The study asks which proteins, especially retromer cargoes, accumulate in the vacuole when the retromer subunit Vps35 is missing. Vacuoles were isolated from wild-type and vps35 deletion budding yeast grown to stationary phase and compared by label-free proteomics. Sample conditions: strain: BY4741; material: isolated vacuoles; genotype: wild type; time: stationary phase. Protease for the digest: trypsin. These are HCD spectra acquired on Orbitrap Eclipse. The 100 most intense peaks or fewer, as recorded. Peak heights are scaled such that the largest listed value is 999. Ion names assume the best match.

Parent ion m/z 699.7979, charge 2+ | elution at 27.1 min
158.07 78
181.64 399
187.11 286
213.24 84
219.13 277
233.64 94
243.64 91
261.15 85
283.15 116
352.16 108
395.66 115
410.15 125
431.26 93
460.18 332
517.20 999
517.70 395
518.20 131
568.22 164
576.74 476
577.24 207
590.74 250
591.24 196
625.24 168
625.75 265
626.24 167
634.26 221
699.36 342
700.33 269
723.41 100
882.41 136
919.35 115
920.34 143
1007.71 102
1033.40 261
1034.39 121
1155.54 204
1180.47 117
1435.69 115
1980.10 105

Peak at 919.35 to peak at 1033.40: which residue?
Gap 114.05: asparagine (N), residue mass 114.04.

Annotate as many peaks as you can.
y2 (219.13), b3 (352.16), b7^2 (395.66), b8 (919.35), b8^2 (460.18), b9 (1033.40), b9^2 (517.20), b10 (1180.47), b10^2 (590.74), b11^2 (634.26), b11-H2O^2 (625.24), b11-NH3^2 (625.75), a2 (187.11), b9^2 13C (517.70), b9^2 13C2 (518.20), b10^2 13C (591.24)

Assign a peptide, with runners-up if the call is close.
DVHDGHEENFSI 0.99